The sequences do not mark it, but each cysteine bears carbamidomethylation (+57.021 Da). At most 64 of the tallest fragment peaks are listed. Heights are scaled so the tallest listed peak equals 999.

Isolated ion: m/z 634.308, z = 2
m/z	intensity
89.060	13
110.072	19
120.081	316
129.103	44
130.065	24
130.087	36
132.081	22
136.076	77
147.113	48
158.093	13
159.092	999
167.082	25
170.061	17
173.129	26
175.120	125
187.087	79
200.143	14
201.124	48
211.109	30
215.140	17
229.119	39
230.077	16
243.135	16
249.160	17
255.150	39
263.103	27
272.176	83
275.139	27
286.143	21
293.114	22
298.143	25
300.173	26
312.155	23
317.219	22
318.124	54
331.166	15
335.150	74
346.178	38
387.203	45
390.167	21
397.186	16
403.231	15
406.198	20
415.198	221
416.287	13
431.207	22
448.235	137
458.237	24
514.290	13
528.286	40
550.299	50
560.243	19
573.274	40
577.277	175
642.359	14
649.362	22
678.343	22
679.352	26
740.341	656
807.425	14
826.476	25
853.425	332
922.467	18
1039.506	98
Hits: {"(fo)-TVWLYELCR": 0.85, "T(fo)VWLYELCR": 0.05}
Too few site-determining ions to place the modification firmly.
Mods: formylation on the N-terminus; Calculated mass: 1266.6067 Da; Matched intensity: 72%; Backbone bonds with an ion: 7 of 8; Precursor neutral mass: 1266.601 Da; Order taken from the database: T1-V2
Peak identities under the best match:
159.092  immonium W
740.341  y5
853.425  y6
415.198  b3
577.277  y4
448.235  y3
175.120  y1
1039.506  y7
272.176  WL-CO internal
136.076  immonium Y
335.150  y2
318.124  y2-NH3
201.124  a2
387.203  a3
528.286  b4
229.119  b2
211.109  b2-H2O
300.173  WL internal
431.207  y3-NH3
293.114  YE internal
406.198  LYE internal
215.140  EL-CO internal
243.135  EL internal
397.186  b3-H2O
158.093  y1-NH3

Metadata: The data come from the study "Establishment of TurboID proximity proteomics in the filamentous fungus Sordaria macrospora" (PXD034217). The sample under study is from Sordaria macrospora. Sample conditions: material: mycelium; medium: Sordaria Westergaard's medium with 50 nM biotin and 40 mg/L arginine; time: 4 days growth; treatment: biotin boost 10 µM, 30 min; extract: biotin affinity purification (Strep-Tactin). Protease used: trypsin. The measurements were made on Q Exactive HF. Fragment peaks have been charge-reduced to 1+ wherever their charge could be determined.